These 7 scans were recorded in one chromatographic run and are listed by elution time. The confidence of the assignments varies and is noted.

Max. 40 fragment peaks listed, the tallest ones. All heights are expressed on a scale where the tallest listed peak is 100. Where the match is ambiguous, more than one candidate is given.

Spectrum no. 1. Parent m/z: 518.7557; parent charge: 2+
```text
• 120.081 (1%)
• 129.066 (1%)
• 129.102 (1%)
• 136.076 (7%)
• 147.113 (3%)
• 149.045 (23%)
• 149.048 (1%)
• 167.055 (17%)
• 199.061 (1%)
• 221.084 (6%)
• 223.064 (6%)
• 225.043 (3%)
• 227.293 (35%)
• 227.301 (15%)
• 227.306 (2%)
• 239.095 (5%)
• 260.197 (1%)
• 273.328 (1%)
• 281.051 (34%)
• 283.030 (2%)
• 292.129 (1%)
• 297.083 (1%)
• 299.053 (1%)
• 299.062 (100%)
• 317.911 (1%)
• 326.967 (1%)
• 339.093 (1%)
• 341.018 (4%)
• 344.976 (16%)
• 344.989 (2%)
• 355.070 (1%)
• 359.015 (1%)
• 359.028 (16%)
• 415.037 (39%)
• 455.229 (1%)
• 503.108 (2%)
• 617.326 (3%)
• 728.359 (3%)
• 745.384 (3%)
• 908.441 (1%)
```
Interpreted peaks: 147.113 = y1; 260.197 = y2; 617.326 = y5; 745.384 = y6; 908.441 = y7; 129.066 = b2; 292.129 = b3; 129.102 = y1-H2O; 728.359 = y6-NH3; 136.076 = immonium Y
Best match: GAYQNNEIK
Est. probability: 0.90
Other possibilities: none
Monoisotopic mass: 1035.4985 Da
Mass error: -1.6 ppm

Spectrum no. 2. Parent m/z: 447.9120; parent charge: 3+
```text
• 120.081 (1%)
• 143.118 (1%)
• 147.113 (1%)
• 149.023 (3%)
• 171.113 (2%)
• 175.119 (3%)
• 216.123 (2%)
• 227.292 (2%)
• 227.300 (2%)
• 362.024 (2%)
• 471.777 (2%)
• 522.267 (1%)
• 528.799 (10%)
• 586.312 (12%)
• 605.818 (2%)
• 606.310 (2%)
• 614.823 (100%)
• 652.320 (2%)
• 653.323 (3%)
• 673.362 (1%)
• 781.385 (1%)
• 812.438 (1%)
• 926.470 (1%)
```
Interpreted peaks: 175.119 = y1; 216.123 = y3(2+); 673.362 = y5; 471.777 = y7(2+); 528.799 = y8(2+); 586.312 = y9(2+); 614.823 = y10(2+); 171.113 = b2; 812.438 = y6-NH3; 605.818 = y10-H2O(2+); 606.310 = y10-NH3(2+); 781.385 = b7-NH3; 143.118 = a2
Best match: IGDNLRELQQR
Est. probability: 0.99
Other possibilities: none
Monoisotopic mass: 1340.7161 Da
Mass error: -1.4 ppm

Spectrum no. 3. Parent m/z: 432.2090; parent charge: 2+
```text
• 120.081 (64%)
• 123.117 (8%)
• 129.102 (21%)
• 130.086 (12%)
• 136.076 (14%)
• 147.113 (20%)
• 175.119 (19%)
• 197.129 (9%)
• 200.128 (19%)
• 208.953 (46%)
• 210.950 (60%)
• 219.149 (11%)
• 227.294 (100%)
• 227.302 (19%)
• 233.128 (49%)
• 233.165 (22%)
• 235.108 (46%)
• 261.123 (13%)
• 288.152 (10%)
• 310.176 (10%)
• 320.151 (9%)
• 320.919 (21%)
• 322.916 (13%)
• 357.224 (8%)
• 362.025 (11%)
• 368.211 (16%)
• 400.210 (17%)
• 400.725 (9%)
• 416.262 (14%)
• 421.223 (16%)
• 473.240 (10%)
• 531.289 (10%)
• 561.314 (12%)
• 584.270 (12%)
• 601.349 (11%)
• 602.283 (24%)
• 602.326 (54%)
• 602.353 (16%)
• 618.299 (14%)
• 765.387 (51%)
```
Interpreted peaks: 175.119 = y1; 421.223 = y3; 320.151 = y5(2+); 357.224 = y3-CH4SO; 288.152 = y5-CH4SO(2+); 197.129 = a2; 400.210 = precursor-CH4SO(2+)
Best match: [Gln->pyro-Glu]-QLAM[Oxidation]VM[Oxidation]R
Est. probability: 0.90
Other possibilities: none
Monoisotopic mass: 862.4041 Da
Mass error: -0.8 ppm

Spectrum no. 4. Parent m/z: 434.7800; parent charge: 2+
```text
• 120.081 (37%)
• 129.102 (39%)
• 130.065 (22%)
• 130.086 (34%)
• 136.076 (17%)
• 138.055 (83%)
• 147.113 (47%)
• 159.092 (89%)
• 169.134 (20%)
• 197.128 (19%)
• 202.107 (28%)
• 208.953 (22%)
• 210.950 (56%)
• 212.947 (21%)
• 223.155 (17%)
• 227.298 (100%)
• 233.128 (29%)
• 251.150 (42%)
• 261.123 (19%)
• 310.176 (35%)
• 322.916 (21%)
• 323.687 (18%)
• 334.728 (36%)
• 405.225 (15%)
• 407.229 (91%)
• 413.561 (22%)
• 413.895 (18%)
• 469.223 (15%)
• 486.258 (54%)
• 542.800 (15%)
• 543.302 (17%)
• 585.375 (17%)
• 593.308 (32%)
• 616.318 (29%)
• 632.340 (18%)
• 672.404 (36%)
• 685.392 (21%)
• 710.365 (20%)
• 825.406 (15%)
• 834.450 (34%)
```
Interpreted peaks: no assignments
Best match: none found

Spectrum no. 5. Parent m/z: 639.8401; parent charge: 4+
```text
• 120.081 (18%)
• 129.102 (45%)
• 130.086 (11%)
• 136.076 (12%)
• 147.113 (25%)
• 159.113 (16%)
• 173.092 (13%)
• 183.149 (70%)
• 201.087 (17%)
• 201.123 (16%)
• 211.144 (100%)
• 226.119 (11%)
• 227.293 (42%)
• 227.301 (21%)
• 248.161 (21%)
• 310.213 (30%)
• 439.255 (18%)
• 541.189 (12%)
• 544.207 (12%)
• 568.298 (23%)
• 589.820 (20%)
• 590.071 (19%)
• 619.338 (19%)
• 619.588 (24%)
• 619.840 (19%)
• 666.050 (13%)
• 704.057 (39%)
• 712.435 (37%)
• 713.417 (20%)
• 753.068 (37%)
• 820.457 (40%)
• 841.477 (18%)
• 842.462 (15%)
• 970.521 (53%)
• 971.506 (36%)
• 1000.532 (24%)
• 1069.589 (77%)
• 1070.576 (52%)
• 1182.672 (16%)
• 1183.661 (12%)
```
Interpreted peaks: 147.113 = y1; 248.161 = y2; 1000.532 = y9; 820.457 = y15(2+); 704.057 = y19(3+); 753.068 = y20(3+); 589.820 = y21(4+); 201.087 = b2; 129.102 = y1-H2O; 130.086 = y1-NH3; 544.207 = b5-H2O; 173.092 = a2; 120.081 = immonium F; 590.071 = y21(4+) isotope
Best match: EAVM[Oxidation]DINKPGPLFKPENGLLETK
Est. probability: 0.90
Other possibilities: none
Monoisotopic mass: 2555.3305 Da
Mass error: +0.3 ppm

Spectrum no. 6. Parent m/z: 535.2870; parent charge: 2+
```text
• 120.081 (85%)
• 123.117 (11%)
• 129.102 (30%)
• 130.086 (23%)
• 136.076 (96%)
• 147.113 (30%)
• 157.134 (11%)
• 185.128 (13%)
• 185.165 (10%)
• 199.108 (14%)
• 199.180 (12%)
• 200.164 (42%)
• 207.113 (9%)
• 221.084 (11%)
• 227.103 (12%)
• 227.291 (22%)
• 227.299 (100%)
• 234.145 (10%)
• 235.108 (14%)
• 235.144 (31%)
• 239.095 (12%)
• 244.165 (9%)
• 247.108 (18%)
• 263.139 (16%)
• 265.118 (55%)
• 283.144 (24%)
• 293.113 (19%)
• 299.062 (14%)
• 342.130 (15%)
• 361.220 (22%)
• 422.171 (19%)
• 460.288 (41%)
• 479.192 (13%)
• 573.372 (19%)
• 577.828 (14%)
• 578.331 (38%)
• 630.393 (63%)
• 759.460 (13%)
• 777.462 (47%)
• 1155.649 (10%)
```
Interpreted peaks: 361.220 = y3; 460.288 = y4; 573.372 = y5; 630.393 = y6; 777.462 = y7; 293.113 = b2; 422.171 = b3-H2O; 479.192 = b4-H2O; 265.118 = a2; 120.081 = immonium F; 136.076 = immonium Y
Best match: EYFGIVSVR
Est. probability: 0.99
Other possibilities: none
Monoisotopic mass: 1068.5604 Da
Mass error: -0.9 ppm

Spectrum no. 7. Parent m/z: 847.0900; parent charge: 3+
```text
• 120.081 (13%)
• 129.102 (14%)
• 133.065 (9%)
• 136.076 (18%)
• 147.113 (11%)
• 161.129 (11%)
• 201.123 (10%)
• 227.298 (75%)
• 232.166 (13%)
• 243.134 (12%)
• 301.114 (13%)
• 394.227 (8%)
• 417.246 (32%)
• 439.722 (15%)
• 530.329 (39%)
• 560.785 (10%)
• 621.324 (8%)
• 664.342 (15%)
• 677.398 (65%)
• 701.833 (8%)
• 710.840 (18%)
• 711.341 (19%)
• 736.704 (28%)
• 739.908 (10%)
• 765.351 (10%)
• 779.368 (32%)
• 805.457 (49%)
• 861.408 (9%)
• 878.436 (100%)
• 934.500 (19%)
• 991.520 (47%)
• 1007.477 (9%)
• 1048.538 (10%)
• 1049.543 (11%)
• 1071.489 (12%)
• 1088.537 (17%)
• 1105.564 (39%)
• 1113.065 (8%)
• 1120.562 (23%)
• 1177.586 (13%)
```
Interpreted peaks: no assignments
Best match: unidentified

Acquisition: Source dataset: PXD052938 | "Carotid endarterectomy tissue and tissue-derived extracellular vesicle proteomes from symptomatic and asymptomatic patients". The sample was obtained from Homo sapiens. The peptides come from proteins digested with trypsin. Fragmentation: HCD; instrument: Orbitrap Exploris 480.